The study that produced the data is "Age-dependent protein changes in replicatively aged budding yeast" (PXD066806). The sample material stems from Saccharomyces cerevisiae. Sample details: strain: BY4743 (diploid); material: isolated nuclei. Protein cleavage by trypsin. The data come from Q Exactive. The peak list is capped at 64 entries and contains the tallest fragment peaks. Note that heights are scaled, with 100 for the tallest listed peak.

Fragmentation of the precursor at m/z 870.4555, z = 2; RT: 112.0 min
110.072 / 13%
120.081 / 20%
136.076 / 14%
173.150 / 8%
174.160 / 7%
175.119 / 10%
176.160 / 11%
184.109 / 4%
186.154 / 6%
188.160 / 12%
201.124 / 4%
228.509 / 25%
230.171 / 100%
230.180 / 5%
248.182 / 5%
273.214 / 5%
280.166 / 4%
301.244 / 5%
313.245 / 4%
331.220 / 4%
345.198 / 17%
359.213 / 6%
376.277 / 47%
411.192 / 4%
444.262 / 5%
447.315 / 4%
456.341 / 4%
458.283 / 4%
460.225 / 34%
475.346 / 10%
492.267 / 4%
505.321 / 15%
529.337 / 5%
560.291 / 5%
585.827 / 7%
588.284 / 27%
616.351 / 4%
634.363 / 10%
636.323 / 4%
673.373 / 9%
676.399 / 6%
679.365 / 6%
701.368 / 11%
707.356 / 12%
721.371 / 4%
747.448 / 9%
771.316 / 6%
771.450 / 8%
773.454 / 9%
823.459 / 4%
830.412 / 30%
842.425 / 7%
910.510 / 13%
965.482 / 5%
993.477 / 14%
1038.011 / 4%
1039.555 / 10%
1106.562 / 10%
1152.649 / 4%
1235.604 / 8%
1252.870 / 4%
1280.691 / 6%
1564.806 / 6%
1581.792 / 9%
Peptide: (+229.16)-DDQLEYLEEK(+229.16) - 99%
Formula: C71[13C]8H124N14[15N]2O27; Mass error: -3.8 ppm; Intensity explained: 58%; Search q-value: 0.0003; Residues whose order the peaks leave open: none
Marked peaks: 136.076 = Imm-Y | 230.171 = cleaved tag | 345.198 = b1 | 376.277 = y1 | 460.225 = b2 | 505.321 = y2 | 560.291 = a3 | 588.284 = b3 | 616.351 = y3-H2O | 634.363 = y3 | 673.373 = a4 | 701.368 = b4 | 747.448 = y4 | 830.412 = b5 | 910.510 = y5 | 965.482 = a6 | 993.477 = b6 | 1039.555 = y6 | 1106.562 = b7 | 1152.649 = y7 | 1235.604 = b8 | 1280.691 = y8